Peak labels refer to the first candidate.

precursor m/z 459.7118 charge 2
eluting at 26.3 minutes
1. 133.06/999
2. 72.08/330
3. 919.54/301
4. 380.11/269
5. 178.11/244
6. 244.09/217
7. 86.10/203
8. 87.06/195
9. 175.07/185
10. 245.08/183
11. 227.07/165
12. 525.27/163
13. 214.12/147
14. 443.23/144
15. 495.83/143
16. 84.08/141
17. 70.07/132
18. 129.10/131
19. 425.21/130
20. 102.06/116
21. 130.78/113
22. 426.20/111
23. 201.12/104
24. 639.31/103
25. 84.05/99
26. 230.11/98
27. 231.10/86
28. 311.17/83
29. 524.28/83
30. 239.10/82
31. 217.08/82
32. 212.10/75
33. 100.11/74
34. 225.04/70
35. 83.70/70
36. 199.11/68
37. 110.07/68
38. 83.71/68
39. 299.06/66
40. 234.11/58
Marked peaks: y1 = 133.06, immonium V = 72.08, y2-H2O = 244.09, immonium N = 87.06, y2-NH3 = 245.08, b5-NH3 = 525.27, VN internal = 214.12, b4 = 443.23, b4-H2O = 425.21, immonium E = 102.06, b4-NH3 = 426.20, TV internal = 201.12, b6-H2O = 639.31, immonium E-H2O = 84.05, b2 = 230.11, b3-H2O = 311.17, b5-H2O = 524.28, b2-H2O = 212.10
Leading candidate: QTVNVDEN
Posterior probability: 0.90
Competing matches: none
Modifications: none | Precursor mass error: +0.0 ppm | Intensity explained: 55% | Bond coverage: 3 of 7 | Protein: Large ribosomal subunit protein eL31 (RPL31, P62899) | Position in protein: 118-125 | Measured neutral mass: 917.409 Da | Order not shown by the fragments: Q1-T2, V3-N4, V5-E7

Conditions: Source organism: Homo sapiens. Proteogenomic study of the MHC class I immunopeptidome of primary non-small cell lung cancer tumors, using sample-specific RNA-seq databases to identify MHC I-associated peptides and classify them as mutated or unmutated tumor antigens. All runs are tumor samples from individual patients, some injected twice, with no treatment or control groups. Sample conditions: material: lung tumor tissue; clinical group: non-small cell lung carcinoma; extract: MHC class I immunoprecipitation (W6/32), eluted peptides. Protease digestion: not performed. Data were collected on orbitrap.